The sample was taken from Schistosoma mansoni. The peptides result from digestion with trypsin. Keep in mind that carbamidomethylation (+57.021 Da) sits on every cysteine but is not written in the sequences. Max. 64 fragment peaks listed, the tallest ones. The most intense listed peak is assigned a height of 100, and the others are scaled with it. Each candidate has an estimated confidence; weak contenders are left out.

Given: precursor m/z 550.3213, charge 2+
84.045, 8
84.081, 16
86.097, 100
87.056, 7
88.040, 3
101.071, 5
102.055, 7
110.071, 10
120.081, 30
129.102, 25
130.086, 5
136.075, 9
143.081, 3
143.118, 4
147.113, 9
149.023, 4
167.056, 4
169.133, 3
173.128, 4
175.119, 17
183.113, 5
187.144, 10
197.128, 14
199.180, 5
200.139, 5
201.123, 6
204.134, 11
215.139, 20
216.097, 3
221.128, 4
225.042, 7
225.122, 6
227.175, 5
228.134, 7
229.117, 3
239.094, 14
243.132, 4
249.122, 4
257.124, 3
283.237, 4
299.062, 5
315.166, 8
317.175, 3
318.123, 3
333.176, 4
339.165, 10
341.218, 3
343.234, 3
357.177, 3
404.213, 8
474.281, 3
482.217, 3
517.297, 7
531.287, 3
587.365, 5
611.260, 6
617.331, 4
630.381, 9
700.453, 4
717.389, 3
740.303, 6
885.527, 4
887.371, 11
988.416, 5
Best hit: ELNILLAEGK (secure)
Molecular formula: C49H86N12O16; Precursor mass error: -0.4 ppm; Bonds covered: 8 of 9; Protein match: Uncharacterized protein (C4Q310); Protein positions: 173-182; Observed mass: 1098.628 Da; Order not shown by the fragments: E1-L2
Labelled peaks: immonium E-18 84.045, immonium K-17 84.081, immonium L/I 86.097, immonium N 87.056, a1 102.055, y1-18 129.102, y1-17 130.086, y1 147.113, y2 204.134, a2 215.139, b2-18 225.122, b2 243.132, y3-18 315.166, y3 333.176, b3-18 339.165, int LNI 341.218, b3 357.177, y4 404.213, y5 517.297, y6 630.381
Likely co-fragmented peptide: ITFEEFCR/2 at m/z 551.25, with y1 175.119, y3 482.217, y4 611.260, y5 740.303, y6 887.371, y7 988.416